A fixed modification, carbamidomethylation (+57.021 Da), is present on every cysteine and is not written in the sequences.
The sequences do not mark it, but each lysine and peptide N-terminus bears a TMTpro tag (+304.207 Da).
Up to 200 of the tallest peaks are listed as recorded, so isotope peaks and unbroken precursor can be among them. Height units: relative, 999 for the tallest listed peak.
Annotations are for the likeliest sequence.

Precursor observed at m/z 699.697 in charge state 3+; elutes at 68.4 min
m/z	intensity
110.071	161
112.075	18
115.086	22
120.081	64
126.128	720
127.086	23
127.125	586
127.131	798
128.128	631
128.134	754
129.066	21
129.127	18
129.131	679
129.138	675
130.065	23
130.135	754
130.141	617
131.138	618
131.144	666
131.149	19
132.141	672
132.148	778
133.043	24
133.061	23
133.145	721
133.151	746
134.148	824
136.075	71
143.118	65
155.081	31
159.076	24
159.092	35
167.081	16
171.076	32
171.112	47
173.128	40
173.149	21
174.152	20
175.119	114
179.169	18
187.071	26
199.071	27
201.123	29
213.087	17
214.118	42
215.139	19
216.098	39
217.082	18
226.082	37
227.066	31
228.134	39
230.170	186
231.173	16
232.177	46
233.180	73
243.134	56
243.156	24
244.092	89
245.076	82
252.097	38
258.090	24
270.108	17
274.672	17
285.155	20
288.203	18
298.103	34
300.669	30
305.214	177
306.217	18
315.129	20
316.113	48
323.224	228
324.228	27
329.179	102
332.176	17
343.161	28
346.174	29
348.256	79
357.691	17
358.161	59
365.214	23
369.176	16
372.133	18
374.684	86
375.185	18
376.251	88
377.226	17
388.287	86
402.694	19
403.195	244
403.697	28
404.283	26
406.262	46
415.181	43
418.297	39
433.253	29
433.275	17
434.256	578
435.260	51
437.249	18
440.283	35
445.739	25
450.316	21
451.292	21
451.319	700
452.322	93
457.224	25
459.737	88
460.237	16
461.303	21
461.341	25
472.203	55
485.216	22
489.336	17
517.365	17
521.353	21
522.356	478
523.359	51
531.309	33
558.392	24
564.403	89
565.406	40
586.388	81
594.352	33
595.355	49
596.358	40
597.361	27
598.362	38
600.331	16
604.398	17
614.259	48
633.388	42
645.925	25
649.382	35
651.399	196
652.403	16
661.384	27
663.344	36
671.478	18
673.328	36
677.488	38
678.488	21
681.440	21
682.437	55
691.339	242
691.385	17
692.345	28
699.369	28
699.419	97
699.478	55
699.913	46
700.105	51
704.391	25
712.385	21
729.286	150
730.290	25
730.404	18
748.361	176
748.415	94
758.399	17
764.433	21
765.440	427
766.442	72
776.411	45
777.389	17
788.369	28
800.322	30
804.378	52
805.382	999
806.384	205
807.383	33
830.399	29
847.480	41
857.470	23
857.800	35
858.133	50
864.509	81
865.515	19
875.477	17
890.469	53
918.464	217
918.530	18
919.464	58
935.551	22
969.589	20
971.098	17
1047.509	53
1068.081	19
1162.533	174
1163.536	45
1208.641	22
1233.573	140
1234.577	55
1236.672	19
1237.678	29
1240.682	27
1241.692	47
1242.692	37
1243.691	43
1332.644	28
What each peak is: 451.32 [y1], 522.36 [y2], 651.40 [y3], 765.44 [y4], 864.51 [y5], 935.55 [y6], 434.26 [b1], 531.31 [b2], 691.34 [b3], 748.36 [b4], 805.38 [b5], 918.46 [b6], 1047.51 [b7], 1162.53 [b8], 1233.57 [b9], 1332.64 [b10], 633.39 [y3-H2O], 748.42 [y4-NH3], 847.48 [y5-NH3], 673.33 [b3-H2O], 406.26 [a1], 663.34 [a3], 777.39 [a5], 890.47 [a6], 143.12 [GL-CO internal], 159.08 [DA-CO internal], 171.11 [GL internal], 187.07 [DA internal], 214.12 [VN internal], 215.14 [LE-CO internal], 216.10 [NE-CO internal], 217.08 [ED-CO internal], 226.08 [NE-H2O internal], 227.07 [ED-H2O internal], 228.13 [GGL internal], 243.13 [LE internal], 244.09 [NE internal], 245.08 [ED internal], 258.09 [PC internal], 285.16 [AVN internal], 298.10 [EDA-H2O internal], 315.13 [NEA internal], 316.11 [EDA internal], 343.16 [VNE internal], 358.16 [LED internal], 372.13 [PCGG internal], 415.18 [GLED internal], 485.22 [PCGGL internal], 614.26 [PCGGLE internal], 133.04 [imm(C(cam))], 305.21 [cleaved tag], 126.13 [reporter], 127.13 [reporter], 127.13 [reporter], 128.13 [reporter], 128.13 [reporter], 129.13 [reporter], 129.13 [reporter], 129.14 [reporter], 130.14 [reporter], 130.14 [reporter], 131.14 [reporter], 131.14 [reporter], 131.15 [reporter], 132.14 [reporter], 132.15 [reporter], 133.15 [reporter], 133.15 [reporter], 134.15 [reporter], 306.22 [cleaved tag M+1], 435.26 [b1 M+1], 452.32 [y1 M+1], 523.36 [y2 M+1], 652.40 [y3 M+1], 692.35 [b3 M+1], 766.44 [y4 M+1], 806.38 [b5 M+1], 807.38 [b5 M+2], 865.52 [y5 M+1], 919.46 [b6 M+1], 1163.54 [b8 M+1], 1234.58 [b9 M+1]
First choice: EPCGGLEDAVNEAK
Match confidence: very strong, 99%
Elemental formula: C76[13C]14H147N19[15N]4O31S
Calculated monoisotopic mass: 2096.0705 Da
Matched intensity: 79%
Cleavages seen: 13 of 13
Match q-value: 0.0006
Neutral mass: 2096.069 Da

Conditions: In terms of species, the sample is from Homo sapiens. The sample was digested using trypsin. Instrument used: Orbitrap Exploris 480. Fragmentation used: HCD.